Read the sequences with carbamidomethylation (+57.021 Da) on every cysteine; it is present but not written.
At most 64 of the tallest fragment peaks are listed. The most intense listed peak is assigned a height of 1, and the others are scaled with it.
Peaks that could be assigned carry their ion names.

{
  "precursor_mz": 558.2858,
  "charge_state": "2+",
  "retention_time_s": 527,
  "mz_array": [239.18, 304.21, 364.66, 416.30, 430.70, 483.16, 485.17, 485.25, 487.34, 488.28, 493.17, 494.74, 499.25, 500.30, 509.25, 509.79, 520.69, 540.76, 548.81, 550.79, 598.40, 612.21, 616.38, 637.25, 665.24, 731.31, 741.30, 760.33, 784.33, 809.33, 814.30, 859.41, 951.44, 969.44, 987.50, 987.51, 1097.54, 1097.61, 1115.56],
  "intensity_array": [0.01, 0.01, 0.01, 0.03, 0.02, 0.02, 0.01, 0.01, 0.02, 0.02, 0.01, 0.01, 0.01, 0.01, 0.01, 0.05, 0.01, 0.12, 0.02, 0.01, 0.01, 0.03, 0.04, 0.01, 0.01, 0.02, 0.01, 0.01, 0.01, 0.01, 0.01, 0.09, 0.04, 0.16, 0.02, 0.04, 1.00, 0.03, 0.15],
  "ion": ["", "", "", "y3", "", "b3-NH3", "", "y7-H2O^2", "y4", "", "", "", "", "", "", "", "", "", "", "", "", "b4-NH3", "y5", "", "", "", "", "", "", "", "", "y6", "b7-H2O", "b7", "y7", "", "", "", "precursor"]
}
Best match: QKY[+79.9663]EALRK
Chance of being right: 99%
Alternative assignments: none
Monoisotopic mass: 1114.5536 Da | Share of listed intensity explained: 28% | Protein's organism: Homo sapiens | Observed mass: 1114.557 Da | Residues whose order the peaks leave open: L6-R7

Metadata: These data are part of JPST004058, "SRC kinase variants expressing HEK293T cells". The specimen is from Homo sapiens. Sample details: strain: HEK293T; material: cell lysate; extract: TiO2 phosphopeptide enrichment. The proteins were cleaved with trypsin.